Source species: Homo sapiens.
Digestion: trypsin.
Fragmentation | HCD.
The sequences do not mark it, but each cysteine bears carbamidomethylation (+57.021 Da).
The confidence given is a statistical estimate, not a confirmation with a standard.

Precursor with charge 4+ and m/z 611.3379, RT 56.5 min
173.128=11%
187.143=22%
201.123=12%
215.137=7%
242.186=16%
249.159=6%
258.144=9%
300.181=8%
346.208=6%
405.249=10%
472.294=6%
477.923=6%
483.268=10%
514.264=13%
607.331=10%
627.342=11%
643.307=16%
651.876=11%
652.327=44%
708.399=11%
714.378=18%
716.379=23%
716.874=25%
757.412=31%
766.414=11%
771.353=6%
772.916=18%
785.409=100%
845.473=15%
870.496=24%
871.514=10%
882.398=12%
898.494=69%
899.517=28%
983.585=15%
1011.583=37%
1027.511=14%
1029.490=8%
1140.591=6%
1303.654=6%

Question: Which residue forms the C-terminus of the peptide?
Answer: K = lysine.

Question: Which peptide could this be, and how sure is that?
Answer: IDREISAILKYLKQQCHAQK
Confidence: 99%

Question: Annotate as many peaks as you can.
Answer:
785.409 → b7
898.494 → b8
652.327 → y10^2+
1011.583 → b9
716.874 → y11^2+ isotope
716.379 → y11^2+
714.378 → b6
772.916 → y12^2+
643.307 → y5
242.186 → internal LK
983.585 → a9
1027.511 → y8
514.264 → b4
201.123 → a2
882.398 → y7-NH3
627.342 → b5
651.876 → b11^2+
483.268 → y4
405.249 → internal LKY
258.144 → y2-NH3
1140.591 → y9
1303.654 → y10
346.208 → y3
477.923 → y11^3+
771.353 → y6

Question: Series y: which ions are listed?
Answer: y3, y4, y5, y6, y8, y9, y10, y11 and y12.

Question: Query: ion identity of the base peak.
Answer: m/z 785.409 corresponds to b7, i.e. the first 7 residues (IDREISA), charge 1+.

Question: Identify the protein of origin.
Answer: Carboxymethylenebutenolidase homolog (CMBL, Q96DG6), residues 106 to 125.

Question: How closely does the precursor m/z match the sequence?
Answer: Using the theoretical m/z of 611.3376, one obtains an error of +0.5 ppm.